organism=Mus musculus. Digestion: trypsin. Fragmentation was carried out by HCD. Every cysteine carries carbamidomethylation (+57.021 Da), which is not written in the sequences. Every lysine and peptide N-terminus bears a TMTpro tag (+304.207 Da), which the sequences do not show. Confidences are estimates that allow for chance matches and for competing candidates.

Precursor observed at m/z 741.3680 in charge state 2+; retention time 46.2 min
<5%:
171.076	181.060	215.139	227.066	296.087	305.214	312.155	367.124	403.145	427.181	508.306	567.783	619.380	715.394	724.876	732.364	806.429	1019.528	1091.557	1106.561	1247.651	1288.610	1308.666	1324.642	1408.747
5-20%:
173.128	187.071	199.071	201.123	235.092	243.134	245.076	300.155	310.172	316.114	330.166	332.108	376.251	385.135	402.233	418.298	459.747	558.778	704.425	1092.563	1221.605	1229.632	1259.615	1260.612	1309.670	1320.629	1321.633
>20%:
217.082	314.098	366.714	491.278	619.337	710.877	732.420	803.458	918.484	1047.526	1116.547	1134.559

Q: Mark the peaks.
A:
y2 +ES	235.092
b1 +A	376.251
b2 +D	491.278
b3 +Q	619.337
b4 +L	732.420
b5 +A	803.458
b6 +D	918.484
b7 +E	1047.526
b8 +S	1134.559
b9 +L	1247.651
y2-H2O	217.082
y3-H2O	330.166
b4-NH3	715.394
b8-H2O	1116.547
b9-H2O	1229.632
a4	704.425
a7	1019.528
a8	1106.561
prec-H2O++	732.364
internal SL-CO	173.128
internal AD	187.071
internal SL	201.123
internal LE-CO	215.139
internal DE-H2O	227.066
internal LE	243.134
internal DE	245.076
internal LAD	300.155
internal DES-H2O	314.098
internal ADE	316.114
internal DES	332.108
internal ADES	403.145
cleaved tag	305.214

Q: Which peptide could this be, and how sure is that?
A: ADQLADESLES
Posterior probability: 99%

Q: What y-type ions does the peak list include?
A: y2.

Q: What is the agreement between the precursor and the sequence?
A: The error is -0.2 ppm, given a calculated m/z of 741.3682.

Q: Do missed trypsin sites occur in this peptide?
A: No missed cleavages.

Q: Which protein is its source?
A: Synaptosomal-associated protein 25 (Snap25, P60879), residues 18 to 28.